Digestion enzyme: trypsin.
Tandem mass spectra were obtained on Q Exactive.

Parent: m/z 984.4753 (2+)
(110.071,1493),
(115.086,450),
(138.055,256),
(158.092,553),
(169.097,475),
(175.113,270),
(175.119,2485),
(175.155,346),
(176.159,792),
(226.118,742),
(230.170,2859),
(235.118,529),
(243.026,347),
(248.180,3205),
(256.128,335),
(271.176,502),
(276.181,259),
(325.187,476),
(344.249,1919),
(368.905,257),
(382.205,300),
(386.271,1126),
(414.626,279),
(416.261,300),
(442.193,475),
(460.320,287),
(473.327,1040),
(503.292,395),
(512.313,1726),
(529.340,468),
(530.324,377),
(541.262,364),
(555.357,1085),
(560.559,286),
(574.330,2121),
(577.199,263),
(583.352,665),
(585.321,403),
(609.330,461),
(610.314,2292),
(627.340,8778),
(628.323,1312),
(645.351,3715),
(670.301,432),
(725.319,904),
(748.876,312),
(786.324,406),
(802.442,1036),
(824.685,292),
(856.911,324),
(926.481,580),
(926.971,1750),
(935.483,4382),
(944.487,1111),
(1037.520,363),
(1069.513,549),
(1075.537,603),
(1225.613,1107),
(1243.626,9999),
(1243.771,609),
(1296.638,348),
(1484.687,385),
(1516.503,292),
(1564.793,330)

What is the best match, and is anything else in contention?
(+229.16)-RGS(+79.97)DPASGEVEASQLR
ID confidence: 95%

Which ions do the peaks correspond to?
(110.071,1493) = unknown,
(115.086,450) = unknown,
(138.055,256) = unknown,
(158.092,553) = y1-NH3,
(169.097,475) = int(PA),
(175.113,270) = unknown,
(175.119,2485) = y1,
(175.155,346) = unknown,
(176.159,792) = unknown,
(226.118,742) = unknown,
(230.170,2859) = tag ion,
(235.118,529) = unknown,
(243.026,347) = unknown,
(248.180,3205) = unknown,
(256.128,335) = int(PAS),
(271.176,502) = y2-NH3,
(276.181,259) = unknown,
(325.187,476) = unknown,
(344.249,1919) = unknown,
(368.905,257) = unknown,
(382.205,300) = unknown,
(386.271,1126) = b1,
(414.626,279) = unknown,
(416.261,300) = y3,
(442.193,475) = int(PASGE),
(460.320,287) = unknown,
(473.327,1040) = unknown,
(503.292,395) = y4,
(512.313,1726) = b3-H3PO4,
(529.340,468) = unknown,
(530.324,377) = unknown,
(541.262,364) = int(PASGEV),
(555.357,1085) = unknown,
(560.559,286) = unknown,
(574.330,2121) = y5,
(577.199,263) = unknown,
(583.352,665) = unknown,
(585.321,403) = unknown,
(609.330,461) = unknown,
(610.314,2292) = unknown,
(627.340,8778) = b4-H3PO4,
(628.323,1312) = unknown,
(645.351,3715) = unknown,
(670.301,432) = unknown,
(725.319,904) = b4,
(748.876,312) = unknown,
(786.324,406) = unknown,
(802.442,1036) = y7,
(824.685,292) = unknown,
(856.911,324) = unknown,
(926.481,580) = unknown,
(926.971,1750) = unknown,
(935.483,4382) = prec-H3PO4(2+),
(944.487,1111) = unknown,
(1037.520,363) = unknown,
(1069.513,549) = unknown,
(1075.537,603) = y10,
(1225.613,1107) = y12-H2O,
(1243.626,9999) = y12,
(1243.771,609) = unknown,
(1296.638,348) = b11-H3PO4,
(1484.687,385) = y15-H3PO4,
(1516.503,292) = unknown,
(1564.793,330) = unknown

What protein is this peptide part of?
Transmembrane protein 40 (TMEM40, Q8WWA1), residues 135 to 150.

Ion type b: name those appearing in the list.
b1 and b4.

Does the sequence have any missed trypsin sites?
Yes, 1: after R1.

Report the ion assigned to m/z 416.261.
m/z 416.261 is identified as y3, representing the last 3 residues (QLR), charge 1+.